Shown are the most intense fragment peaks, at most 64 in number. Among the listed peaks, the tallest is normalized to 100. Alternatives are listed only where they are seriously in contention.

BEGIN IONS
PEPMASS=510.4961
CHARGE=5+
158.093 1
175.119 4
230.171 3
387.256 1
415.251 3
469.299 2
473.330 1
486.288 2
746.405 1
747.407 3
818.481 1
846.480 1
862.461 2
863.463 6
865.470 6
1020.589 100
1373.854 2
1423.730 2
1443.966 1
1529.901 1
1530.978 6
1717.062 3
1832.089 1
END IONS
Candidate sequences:
1. (tmt)-GGAASGSDSADK(tmt)K(tmt)AQGPK(tmt) (probable)
Elemental formula: C97[13C]16H190N26[15N]4O35
Precursor error: +0.5 ppm
Intensity explained: 10%
Protein: Peptidyl-prolyl cis-trans isomerase NIMA-interacting 4 (PIN4, Q9Y237)
Location: 15-32
Species: Homo sapiens
Order taken from the database: G1-A3, S5-S7, S9-D11, K12-G16, P17-K18
What each peak is: y2 473.330, y7 1443.966, y10 1717.062, y11 1832.089, b3 415.251, b4 486.288, a3 387.256, whole tag 230.171

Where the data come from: In terms of species, the sample is from Homo sapiens. Experimental condition: strain: iPSC line with NKX2-1 GFP and SFTPC tdTomato reporters; material: iPSC-derived alveolar epithelial type 2 cells; genotype: doxycycline-inducible KRAS G12D in AAVS1; extract: whole proteome; tmt mix: doxycycline vs vehicle. Protein cleavage by trypsin. Instrument for these spectra: Q Exactive HF-X. Multiply charged fragments may be listed at their singly charged m/z, since the data were charge-deconvoluted.